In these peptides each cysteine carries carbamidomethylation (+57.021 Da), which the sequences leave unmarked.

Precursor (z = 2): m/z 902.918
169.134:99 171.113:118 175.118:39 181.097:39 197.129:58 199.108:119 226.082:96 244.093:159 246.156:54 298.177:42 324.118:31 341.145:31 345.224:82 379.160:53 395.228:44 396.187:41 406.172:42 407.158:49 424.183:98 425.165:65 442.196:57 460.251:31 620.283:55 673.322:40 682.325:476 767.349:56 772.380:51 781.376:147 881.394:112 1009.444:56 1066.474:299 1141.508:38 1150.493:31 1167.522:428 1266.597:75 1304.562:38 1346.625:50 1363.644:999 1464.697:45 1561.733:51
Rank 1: ENPTPVTGQNFCDVAR
Confidence: confident, 99%
Mods: only the fixed ones; Chemical formula: C75H117N23O27S; Calculated mass: 1803.8210 Da; Bonds covered: 14 of 15; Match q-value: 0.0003; Peptide ends: one end was not made by the enzyme
Fragment annotation: 175.118 = y1+ | 246.156 = y2+ | 345.224 = y3+ | 460.251 = y4+ | 620.283 = y5+ | 767.349 = y6+ | 881.394 = y7+ | 1009.444 = y8+ | 1066.474 = y9+ | 1167.522 = y10+ | 1266.597 = y11+ | 1363.644 = y12+ | 682.325 = y12++ | 1464.697 = y13+ | 1561.733 = y14+ | 781.376 = y14++ | 244.093 = b2+ | 341.145 = b3+ | 442.196 = b4+ | 1150.493 = y10-NH3+ | 1346.625 = y12-NH3+ | 673.322 = y12-H2O++ | 226.082 = b2-H2O+ | 324.118 = b3-NH3+ | 424.183 = b4-H2O+ | 425.165 = b4-NH3+ | 169.134 = internal-PV-CO | 171.113 = internal-VA | 181.097 = internal-PT-H2O | 197.129 = internal-PV | 199.108 = internal-PT | 298.177 = internal-TPV | 395.228 = internal-PTPV

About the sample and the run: The peptides come from proteins digested with trypsin. The fragmentation method was HCD, and the measurements were made on Q Exactive.